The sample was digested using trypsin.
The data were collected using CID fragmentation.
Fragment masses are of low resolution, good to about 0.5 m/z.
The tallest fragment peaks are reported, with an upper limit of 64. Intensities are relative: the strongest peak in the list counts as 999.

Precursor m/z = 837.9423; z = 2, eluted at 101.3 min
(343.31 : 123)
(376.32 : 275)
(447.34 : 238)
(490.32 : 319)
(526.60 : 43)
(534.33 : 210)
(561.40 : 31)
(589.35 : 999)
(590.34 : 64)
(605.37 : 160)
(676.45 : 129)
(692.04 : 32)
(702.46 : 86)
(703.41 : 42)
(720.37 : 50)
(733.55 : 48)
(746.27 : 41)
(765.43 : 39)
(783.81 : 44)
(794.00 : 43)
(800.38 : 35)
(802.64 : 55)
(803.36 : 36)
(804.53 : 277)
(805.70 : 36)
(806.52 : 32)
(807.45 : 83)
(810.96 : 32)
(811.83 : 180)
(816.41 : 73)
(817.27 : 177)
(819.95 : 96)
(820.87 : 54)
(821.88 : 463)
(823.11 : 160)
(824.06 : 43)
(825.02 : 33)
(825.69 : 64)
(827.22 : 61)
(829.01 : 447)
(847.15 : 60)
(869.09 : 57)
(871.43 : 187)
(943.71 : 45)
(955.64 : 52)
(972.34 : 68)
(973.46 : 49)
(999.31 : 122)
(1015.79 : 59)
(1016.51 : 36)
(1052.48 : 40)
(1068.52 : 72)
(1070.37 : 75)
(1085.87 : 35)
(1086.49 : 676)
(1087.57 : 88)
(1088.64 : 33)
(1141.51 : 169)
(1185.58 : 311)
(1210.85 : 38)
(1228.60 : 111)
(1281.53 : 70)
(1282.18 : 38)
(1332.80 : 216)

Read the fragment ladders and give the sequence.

For the precursor at m/z 837.9423 in charge state 2+, the neutral mass is 1673.870 Da.

y series read C-terminus first; origin at water plus a proton (19.018):
y1 376.32: +357.30 = K(+229.16)
y2 447.34: +71.02 = A
y3 534.33: +86.99 = S
y4 605.37: +71.04 = A
y5 720.37: +115.00 = D
y 871.43: +151.06 = a gap (residues unknown)
y 1086.49: +215.06 = a gap that could be N + T, or Q + S
y 1185.58: +99.09 = V
y 1332.80: +147.22 = F
Taking the last y ion from MH+ leaves 342.08 = L/I with the terminal +229.16

b-ion series, N-terminus onward, starting at 1.007 (a proton):
b1 343.31: +342.30 = L/I with the terminal +229.16
b2 490.32: +147.01 = F
b3 589.35: +99.03 = V
b4 676.45: +87.10 = S
b5 733.55: +57.10 = G
b6 804.53: +70.98 = A
b 955.64: +151.11 = a gap (residues unknown)
b 1141.51: +185.87 = a gap that could be W, or A + D, or E + G, or S + V
b 1228.60: +87.09 = S
Mass difference, last b ion to MH+ minus H2O: 428.27 = a gap that could be A + K(+229.16)

Reading, N- to C-terminus: [TMT6plex]-LFVSGA(151.11 Da)DASAK[TMT6plex] (unresolved stretches are given as masses). L = Leu or Ile.

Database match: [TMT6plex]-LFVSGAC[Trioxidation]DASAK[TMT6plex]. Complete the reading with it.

The gap of 151.11 is C[Trioxidation], calculated 150.994.
Whole peptide: calculated 1673.870 Da, measured 1673.870.

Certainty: 90%
Assigned peaks: 376.32 (y1), 447.34 (y2), 534.33 (y3), 605.37 (y4), 720.37 (y5), 871.43 (y6), 1086.49 (y9), 1185.58 (y10), 1332.80 (y11), 343.31 (b1), 490.32 (b2), 589.35 (b3), 676.45 (b4), 733.55 (b5), 804.53 (b6), 955.64 (b7), 1141.51 (b9), 1228.60 (b10), 702.46 (y5-18), 1068.52 (y9-18), 1052.48 (b8-18), 1281.53 (b11-18), 561.40 (a3), 829.01 (precursor-18^2), 590.34 (b3+i), 805.70 (b6+i), 1087.57 (y9+i)